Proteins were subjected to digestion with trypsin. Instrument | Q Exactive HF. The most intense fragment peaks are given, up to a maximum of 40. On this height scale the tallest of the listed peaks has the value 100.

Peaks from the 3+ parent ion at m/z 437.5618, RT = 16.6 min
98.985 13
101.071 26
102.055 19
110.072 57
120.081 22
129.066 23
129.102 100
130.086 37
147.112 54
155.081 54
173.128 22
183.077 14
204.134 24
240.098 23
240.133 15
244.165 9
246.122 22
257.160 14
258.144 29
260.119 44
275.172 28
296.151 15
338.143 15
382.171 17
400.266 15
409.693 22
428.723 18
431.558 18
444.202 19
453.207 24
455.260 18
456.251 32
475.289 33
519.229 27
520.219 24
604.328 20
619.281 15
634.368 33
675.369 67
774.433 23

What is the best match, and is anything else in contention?
QAAEHVAESLQK
Confidence: 99%
Lower-ranked matches: none

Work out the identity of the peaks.
101.071 is a1 | 102.055 is imm(E) | 110.072 is imm(H) | 129.102 is y1-H2O | 130.086 is y1-NH3 | 147.112 is y1 | 183.077 is b2-NH3 | 257.160 is y2-H2O | 258.144 is y2-NH3 | 260.119 is b5-H2O 2+ | 275.172 is y2 | 382.171 is b4-H2O | 409.693 is b8-H2O 2+ | 431.558 is precursor-H2O 3+ | 453.207 is b9-H2O 2+ | 456.251 is y8 2+ | 475.289 is y4 | 519.229 is b5-H2O | 520.219 is b5-NH3 | 604.328 is y5 | 619.281 is b6-NH3 | 675.369 is y6 | 774.433 is y7

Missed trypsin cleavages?
None present.